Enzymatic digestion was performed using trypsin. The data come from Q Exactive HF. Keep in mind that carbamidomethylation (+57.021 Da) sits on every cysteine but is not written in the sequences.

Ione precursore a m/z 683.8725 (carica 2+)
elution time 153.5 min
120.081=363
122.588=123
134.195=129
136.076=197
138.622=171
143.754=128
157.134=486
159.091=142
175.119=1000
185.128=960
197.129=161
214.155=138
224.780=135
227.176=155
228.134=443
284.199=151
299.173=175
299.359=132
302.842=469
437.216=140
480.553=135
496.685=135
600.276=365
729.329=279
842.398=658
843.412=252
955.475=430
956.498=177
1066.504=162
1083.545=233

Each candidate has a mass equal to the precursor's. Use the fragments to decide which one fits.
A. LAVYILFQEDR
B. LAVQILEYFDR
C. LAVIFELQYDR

Which one? B, LAVQILEYFDR. How many b and y ions match? 4 for A, 9 for B and 4 for C.

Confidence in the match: secure
Assignments: 175.12: y1, 185.13: b2, 842.40: y6, 157.13: a2, 228.13: int. VQ, 955.48: y7, 600.28: y4, 120.08: imm. F, 729.33: y5, 1083.55: y8, 136.08: imm. Y, 299.17: int. AVQ, 1066.50: y8-NH3, 227.18: int. IL, 284.20: b3, 437.22: y3